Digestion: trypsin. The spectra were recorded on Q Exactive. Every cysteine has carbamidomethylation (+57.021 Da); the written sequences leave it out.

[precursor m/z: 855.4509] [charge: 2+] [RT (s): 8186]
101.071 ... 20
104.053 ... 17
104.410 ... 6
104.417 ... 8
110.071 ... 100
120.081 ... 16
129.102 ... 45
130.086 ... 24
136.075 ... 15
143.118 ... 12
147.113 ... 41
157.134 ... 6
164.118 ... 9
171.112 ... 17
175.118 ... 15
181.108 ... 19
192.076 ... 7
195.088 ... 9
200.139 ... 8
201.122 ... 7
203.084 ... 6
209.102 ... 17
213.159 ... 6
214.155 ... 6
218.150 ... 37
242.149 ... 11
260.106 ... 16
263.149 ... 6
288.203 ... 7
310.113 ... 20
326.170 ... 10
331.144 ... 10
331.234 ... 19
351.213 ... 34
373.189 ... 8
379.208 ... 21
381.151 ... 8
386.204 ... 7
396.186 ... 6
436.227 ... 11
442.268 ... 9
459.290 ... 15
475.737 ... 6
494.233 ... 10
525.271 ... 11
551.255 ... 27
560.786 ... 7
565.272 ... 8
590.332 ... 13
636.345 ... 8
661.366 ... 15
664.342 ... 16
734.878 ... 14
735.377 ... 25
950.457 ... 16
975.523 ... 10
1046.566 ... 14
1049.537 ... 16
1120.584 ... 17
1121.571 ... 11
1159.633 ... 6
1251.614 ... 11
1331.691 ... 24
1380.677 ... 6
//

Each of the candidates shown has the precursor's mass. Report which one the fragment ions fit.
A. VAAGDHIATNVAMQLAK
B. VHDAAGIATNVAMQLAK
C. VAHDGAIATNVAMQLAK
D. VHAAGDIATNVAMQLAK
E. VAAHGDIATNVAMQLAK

E, which is VAAHGDIATNVAMQLAK. Matched fragment ions of the b and y series: 22 for A, 20 for B, 20 for C, 22 for D and 25 for E.

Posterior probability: 0.99
What each peak is:
101.071,immonium Q
104.053,immonium M
110.071,immonium H
129.102,y1-H2O
130.086,y1-NH3
143.118,a2
147.113,y1
171.112,b2
181.108,int(AH-CO)
195.088,int(HG)
200.139,y2-H2O
201.122,y2-NH3
203.084,int(AM)
209.102,int(AH)
214.155,a3
218.150,y2
242.149,b3
260.106,int(MQ)
310.113,int(HGD)
331.144,int(AMQ)
331.234,y3
351.213,a4
373.189,int(MQL)
379.208,b4
381.151,int(AHGD)
386.204,int(ATNV)
436.227,b5
442.268,y4-NH3
459.290,y4
475.737,b10(2+)
525.271,b11(2+)
551.255,b6
560.786,b12(2+)
590.332,y5
636.345,a7
661.366,y6
664.342,b7
734.878,y14(2+)
735.377,b8
950.457,b10
975.523,y9
1046.566,y10
1049.537,b11
1120.584,b12
1159.633,y11
1251.614,b13
1331.691,y13